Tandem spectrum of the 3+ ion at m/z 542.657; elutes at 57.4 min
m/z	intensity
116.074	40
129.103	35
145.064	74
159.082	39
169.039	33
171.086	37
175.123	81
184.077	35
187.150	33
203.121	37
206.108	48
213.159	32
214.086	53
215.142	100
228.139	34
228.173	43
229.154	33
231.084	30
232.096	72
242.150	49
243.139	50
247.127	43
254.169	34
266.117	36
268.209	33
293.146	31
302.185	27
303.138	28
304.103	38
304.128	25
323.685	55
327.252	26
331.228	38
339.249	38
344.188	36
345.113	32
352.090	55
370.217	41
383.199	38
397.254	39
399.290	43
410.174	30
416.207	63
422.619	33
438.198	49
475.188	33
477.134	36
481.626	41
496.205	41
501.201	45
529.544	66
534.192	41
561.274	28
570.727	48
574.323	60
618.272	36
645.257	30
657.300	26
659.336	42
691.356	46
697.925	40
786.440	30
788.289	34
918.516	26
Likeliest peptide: SGSAILVLVKPDDRR, tentative; or SGSALLVLVKPDDRR, tentative
Mass alone cannot separate the I and L versions.
Peaks accounted for (first sequence): b2 (145.064), y1 (175.123), b3-H2O (214.086), b3 (232.096), b4 (303.138), y2 (331.228), y6 (786.440)

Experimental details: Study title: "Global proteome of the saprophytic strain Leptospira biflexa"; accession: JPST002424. Conditions of this sample: organism: Leptospira biflexa; strain: serovar Patoc strain Patoc 1 (Paris); fraction: gel section 11. Proteins were digested with trypsin. Spectra from Q Exactive.